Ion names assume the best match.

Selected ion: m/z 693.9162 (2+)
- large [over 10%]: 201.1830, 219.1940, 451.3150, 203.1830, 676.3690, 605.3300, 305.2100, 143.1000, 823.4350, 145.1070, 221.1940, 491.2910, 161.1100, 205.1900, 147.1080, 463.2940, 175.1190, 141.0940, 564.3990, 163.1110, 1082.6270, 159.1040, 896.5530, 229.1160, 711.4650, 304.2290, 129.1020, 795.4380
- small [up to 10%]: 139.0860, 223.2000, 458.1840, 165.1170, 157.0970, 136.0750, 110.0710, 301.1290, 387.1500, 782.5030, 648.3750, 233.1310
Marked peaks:
| m/z | ion |
|---|---|
| 451.3150 | y1 +K(itraq8) |
| 564.3990 | y2 +L |
| 823.4350 | b5 |
| 795.4380 | a5 |
| 305.2100 | intact tag |
Candidates:
  (itraq8)-GVM(ox)TNLK(itraq8) (60%)
Observed mass: 1385.818 Da

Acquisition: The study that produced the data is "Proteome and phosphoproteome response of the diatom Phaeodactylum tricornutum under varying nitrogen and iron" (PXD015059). The sample was taken from Phaeodactylum tricornutum. The sample: material: cells. Proteins were subjected to digestion with trypsin. Mass spectrometer used: LTQ Orbitrap Velos.